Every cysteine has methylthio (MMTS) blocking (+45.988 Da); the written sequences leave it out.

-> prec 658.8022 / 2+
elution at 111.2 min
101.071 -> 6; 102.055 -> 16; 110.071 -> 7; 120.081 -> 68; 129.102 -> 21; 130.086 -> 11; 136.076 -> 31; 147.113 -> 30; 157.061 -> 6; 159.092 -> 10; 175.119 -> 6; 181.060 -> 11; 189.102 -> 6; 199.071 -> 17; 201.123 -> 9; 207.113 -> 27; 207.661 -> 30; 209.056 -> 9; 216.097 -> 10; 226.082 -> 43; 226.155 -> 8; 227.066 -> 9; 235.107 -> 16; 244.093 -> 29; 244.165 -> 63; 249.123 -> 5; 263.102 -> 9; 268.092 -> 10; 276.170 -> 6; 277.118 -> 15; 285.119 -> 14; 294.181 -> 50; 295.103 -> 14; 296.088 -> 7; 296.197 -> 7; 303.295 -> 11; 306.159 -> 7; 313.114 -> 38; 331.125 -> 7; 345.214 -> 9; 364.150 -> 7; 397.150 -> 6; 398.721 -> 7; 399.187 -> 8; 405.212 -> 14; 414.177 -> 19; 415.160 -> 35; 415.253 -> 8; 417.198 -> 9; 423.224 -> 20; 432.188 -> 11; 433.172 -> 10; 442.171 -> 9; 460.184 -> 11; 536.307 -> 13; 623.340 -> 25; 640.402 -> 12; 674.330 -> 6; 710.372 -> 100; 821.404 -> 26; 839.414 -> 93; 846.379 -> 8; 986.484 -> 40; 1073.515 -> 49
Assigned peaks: 102.055 is a1 | 120.081 is F immonium | 129.102 is y1-H2O | 130.086 is y1-NH3 | 147.113 is y1 | 201.123 is int(SL) | 207.113 is int(SF-CO) | 216.097 is a2 | 226.082 is b2-H2O | 227.066 is b2-NH3 | 235.107 is int(SF) | 244.093 is b2 | 249.123 is int(FE-CO) | 276.170 is y2-H2O | 277.118 is int(FE) | 294.181 is y2 | 313.114 is b3-H2O | 331.125 is b3 | 364.150 is int(SFE) | 405.212 is y3-H2O | 417.198 is int(ESSL) | 423.224 is y3 | 460.184 is b4-H2O | 536.307 is y4 | 623.340 is y5 | 710.372 is y6 | 821.404 is y7-H2O | 839.414 is y7 | 986.484 is y8 | 1073.515 is y9
Ranking:
#1 ENSFESSLEFK	confident
Modified residues: none; Calculated monoisotopic mass: 1315.5932 Da; Error: -2.6 ppm; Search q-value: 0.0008

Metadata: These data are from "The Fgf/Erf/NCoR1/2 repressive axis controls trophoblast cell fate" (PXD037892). The sample was taken from Mus musculus. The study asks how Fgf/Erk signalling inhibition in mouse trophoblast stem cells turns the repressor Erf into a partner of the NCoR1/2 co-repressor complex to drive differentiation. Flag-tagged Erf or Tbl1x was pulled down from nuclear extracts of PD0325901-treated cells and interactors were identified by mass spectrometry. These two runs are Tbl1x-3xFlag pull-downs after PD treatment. The sample: strain: TSGFP trophoblast stem cell line; material: trophoblast stem cells; genotype: Tbl1x-3xFlag overexpression; treatment: PD0325901; dose: 3 µM; extract: anti-FLAG co-immunoprecipitation of nuclear extract, on-bead digest; method: Q Exactive HF. The protease used was trypsin. Spectra were acquired by HCD fragmentation.